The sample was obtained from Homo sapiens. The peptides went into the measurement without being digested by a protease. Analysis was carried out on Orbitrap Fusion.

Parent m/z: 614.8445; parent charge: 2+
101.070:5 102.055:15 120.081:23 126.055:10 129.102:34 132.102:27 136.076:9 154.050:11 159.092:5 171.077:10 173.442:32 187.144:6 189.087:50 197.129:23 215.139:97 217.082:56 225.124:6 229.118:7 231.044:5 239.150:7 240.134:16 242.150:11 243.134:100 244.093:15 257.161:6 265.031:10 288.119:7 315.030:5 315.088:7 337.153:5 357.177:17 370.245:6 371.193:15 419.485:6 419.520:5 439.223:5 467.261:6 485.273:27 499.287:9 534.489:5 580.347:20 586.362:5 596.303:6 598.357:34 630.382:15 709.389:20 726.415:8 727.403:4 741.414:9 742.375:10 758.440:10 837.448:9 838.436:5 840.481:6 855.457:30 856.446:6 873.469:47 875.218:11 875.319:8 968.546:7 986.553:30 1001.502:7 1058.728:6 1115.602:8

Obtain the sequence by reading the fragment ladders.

Given a precursor m/z of 614.8445 and a charge of 2+, the neutral mass equals 1227.674 Da.

y series | from C-terminus | start H2O + H+ (19.018):
y1 132.102: +113.084 = L/I
y? 630.382: +498.280 = a gap, not read here
y? 758.440: +128.058 = Q
y? 873.469: +115.029 = D
y? 986.553: +113.084 = L/I
y? 1115.602: +129.049 = E
How far from the last y ion to MH+? 113.08 = L/I

b series, N-terminal residue first, counted from a proton (1.007):
b2 243.134: +242.127 = a mass that would fit E + L/I, or K + N
b? 727.403: +484.269 = a gap, not read here
b? 840.481: +113.078 = L/I
b? 968.546: +128.065 = Q
Step from the last b ion to MH+ less water: 242.13 = a mass that would fit E + L/I, or K + N

The complement of y 630.382 lies 128.10 from b 727.403: K
The complement of y 132.102 lies 129.04 from b 968.546: E

The spectrum is assigned to IEIDQKLQEI, calculated mass 1227.671 Da. The masses do not tell L from I, so that choice is not read from the ladders.

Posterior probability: 0.99
Peak labels:
- 243.134: b2
- 215.139: a2
- 873.469: y7
- 986.553: y8
- 855.457: y7-H2O
- 485.273: int. IDQK
- 132.102: y1
- 709.389: b6-H2O
- 357.177: int. IDQ
- 630.382: y5
- 371.193: y3-H2O
- 102.055: E immonium
- 244.093: int. DQ
- 242.150: int. LQ
- 758.440: y6
- 741.414: y6-NH3
- 499.287: int. KLQE
- 1115.602: y9
- 229.118: int. ID
- 968.546: b8
- 840.481: b7
- 370.245: int. QKL
- 856.446: y7-NH3
- 225.124: b2-H2O
- 257.161: int. QK
- 101.070: Q immonium
- 727.403: b6